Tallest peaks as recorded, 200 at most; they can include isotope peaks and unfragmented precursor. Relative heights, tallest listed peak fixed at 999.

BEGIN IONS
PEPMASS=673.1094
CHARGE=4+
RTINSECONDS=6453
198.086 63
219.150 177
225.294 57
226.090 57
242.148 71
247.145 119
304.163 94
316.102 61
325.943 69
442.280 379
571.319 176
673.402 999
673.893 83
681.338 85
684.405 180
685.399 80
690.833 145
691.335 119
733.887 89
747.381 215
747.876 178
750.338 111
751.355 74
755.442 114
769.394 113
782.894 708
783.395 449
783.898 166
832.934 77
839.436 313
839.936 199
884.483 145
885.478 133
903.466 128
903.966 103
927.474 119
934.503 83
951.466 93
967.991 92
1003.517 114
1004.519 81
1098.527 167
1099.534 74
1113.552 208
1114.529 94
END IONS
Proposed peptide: RAPQGGGGEDRELGLALQEALEPAVR
Match probability: 0.90
Precursor mass error: +5.3 ppm; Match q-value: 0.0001; Taxon: Mus musculus; Observed mass: 2688.408 Da
Matched peaks: 242.148 internal LQ, 442.280 y4, 571.319 y5, 681.338 b8, 684.405 y6, 690.833 b14++, 691.335 b14++ isotope, 747.381 b15++, 747.876 b15++ isotope, 755.442 y7, 782.894 b16++, 783.395 b16++ isotope, 783.898 b16++ 2nd isotope, 839.436 b17++, 839.936 b17++ isotope, 884.483 y8, 903.466 b18++, 903.966 b18++ isotope, 967.991 b19++, 1003.517 b20++

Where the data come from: The sample analysed here came from Mus musculus. Enzyme used for proteolysis: trypsin. Mass spectrometer: Orbitrap Exploris 480. Fragmentation method: HCD.